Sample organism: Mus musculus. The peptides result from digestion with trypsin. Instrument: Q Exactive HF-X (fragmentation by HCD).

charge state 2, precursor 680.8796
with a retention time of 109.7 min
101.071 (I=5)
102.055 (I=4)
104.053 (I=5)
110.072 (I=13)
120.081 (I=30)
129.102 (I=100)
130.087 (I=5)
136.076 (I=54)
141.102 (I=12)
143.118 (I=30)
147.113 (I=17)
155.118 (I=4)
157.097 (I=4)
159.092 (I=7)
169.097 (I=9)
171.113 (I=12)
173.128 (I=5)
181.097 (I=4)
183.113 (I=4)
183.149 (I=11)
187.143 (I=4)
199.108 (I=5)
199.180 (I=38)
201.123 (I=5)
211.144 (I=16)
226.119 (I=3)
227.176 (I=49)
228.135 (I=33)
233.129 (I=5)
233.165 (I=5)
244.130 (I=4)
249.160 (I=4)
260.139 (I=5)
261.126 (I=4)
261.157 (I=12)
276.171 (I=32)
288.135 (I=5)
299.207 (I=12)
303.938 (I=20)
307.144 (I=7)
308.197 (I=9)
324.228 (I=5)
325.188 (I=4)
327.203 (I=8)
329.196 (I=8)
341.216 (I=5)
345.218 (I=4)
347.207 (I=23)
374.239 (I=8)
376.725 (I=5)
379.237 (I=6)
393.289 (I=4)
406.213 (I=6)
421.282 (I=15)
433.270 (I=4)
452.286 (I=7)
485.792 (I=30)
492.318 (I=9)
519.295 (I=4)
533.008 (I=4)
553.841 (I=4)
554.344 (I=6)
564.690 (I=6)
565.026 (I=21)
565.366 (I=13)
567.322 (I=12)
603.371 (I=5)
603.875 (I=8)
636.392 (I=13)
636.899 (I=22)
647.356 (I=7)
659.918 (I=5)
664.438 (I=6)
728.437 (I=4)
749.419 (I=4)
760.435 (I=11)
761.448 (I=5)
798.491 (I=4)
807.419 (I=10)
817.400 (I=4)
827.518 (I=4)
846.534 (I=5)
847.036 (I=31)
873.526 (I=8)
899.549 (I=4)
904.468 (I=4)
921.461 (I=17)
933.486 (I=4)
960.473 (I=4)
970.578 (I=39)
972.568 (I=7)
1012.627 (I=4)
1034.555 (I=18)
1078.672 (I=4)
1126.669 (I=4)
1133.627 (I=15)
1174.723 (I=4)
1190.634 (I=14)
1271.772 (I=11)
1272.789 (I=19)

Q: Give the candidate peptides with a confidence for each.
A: AVGVLNFLEEAAK (firm)

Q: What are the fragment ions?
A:
mz,ion
102.055,immonium E
120.081,immonium F
129.102,y1-H2O
130.087,y1-NH3
143.118,a2
147.113,y1
171.113,b2
201.123,y2-NH3
228.135,b3
299.207,a4
327.203,b4
567.322,y10²⁺
807.419,y7
921.461,y8
1034.555,y9
1133.627,y10
1190.634,y11

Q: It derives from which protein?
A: tRNA pseudouridine synthase-like 1 (Pusl1, A2ADA5), residues 37 to 49.

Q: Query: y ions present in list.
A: y1, y7, y8, y9, y10 and y11.

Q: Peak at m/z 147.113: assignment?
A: The m/z 147.113 peak is y1, meaning the last residue (K), charge 1+.

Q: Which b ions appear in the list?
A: b2, b3 and b4.